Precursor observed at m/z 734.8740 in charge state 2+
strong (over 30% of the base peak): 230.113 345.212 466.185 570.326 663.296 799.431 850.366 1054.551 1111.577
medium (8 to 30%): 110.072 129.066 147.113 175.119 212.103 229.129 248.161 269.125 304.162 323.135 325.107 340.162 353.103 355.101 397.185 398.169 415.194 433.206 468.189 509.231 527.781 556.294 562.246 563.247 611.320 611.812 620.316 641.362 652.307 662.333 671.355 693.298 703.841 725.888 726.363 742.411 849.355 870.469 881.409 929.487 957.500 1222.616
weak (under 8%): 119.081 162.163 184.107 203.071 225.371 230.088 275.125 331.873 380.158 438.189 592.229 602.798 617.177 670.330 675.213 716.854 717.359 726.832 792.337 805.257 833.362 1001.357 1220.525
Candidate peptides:
- GATQGPSAGTAPQPTK (0.99)
Calculated mass: 1467.7318 Da; Error: +1.1 ppm; Protein match: Zinc finger protein 830 (Znf830, Q3MHS2); Position in protein: 87-102
Annotation:
- 129.066: b2
- 147.113: y1
- 212.103: b3-H2O
- 230.113: b3
- 248.161: y2
- 340.162: b4-H2O
- 345.212: y3
- 397.185: b5-H2O
- 398.169: b5-NH3
- 415.194: b5
- 527.781: y11 2+
- 556.294: y12 2+
- 570.326: y5
- 611.320: y13-H2O 2+
- 611.812: y13-NH3 2+
- 620.316: y13 2+
- 641.362: y6
- 652.307: b8-H2O
- 662.333: y14-NH3 2+
- 726.363: precursor-NH3 2+
- 742.411: y7
- 799.431: y8
- 870.469: y9
- 881.409: b11-H2O
- 957.500: y10
- 1054.551: y11
- 1111.577: y12
- 1222.616: y13-NH3

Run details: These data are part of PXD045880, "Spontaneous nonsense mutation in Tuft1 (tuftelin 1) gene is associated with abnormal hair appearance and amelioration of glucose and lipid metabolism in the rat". Species of origin: Rattus norvegicus. The study asks how a spontaneous nonsense mutation in the Tuft1 gene, found in the BXH6 recombinant inbred rat strain, affects glucose and lipid metabolism. Liver proteomes of four wild-type and four Tuft1 mutant BXH6 rats were compared by label-free DDA proteomics. Sample conditions: strain: BXH6 recombinant inbred; material: liver; genotype: Tuft1 nonsense mutant. The proteins were cleaved with trypsin. Setup: Orbitrap Exploris 480, HCD.